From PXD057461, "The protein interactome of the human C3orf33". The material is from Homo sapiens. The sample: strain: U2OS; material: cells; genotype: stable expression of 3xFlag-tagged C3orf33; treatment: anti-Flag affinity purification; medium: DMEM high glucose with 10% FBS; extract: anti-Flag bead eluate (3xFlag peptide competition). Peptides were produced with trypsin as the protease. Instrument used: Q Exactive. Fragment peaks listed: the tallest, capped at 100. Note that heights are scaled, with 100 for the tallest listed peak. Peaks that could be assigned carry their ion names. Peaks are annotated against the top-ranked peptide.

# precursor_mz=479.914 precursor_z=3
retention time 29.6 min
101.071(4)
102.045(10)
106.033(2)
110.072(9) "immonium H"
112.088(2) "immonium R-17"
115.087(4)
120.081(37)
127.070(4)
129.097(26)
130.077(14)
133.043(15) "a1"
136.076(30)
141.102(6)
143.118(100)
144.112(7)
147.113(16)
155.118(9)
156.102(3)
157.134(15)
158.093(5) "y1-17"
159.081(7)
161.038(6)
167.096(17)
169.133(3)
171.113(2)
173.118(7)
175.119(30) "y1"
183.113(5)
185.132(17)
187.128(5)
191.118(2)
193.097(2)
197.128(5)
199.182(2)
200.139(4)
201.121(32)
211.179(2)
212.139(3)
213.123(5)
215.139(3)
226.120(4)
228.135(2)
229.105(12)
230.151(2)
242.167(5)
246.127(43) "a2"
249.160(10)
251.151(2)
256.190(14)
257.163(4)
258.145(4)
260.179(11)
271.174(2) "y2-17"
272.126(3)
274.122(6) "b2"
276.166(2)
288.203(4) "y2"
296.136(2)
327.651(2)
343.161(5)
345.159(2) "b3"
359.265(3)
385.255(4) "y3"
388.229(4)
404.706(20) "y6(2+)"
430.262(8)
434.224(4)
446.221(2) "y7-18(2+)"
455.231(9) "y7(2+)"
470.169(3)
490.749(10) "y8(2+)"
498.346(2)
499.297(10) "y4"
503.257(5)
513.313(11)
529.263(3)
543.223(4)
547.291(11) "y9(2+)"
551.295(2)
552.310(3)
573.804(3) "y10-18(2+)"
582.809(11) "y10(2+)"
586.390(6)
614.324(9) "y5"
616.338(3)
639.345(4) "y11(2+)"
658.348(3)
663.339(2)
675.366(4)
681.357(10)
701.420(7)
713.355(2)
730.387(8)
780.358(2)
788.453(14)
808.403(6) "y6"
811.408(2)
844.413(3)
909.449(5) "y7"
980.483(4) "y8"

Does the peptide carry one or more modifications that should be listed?
Yes, it carries carbamidomethylation on C1 and carbamidomethylation on H7.

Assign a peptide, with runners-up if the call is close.
C[+57.0215]LALATH[+57.0215]DNPLR, probable

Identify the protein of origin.
Sarcoplasmic/endoplasmic reticulum calcium ATPase 2 (ATP2A2, P16615), residues 560 to 571.

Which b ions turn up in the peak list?
b2 and b3.

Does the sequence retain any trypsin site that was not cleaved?
The peptide contains none.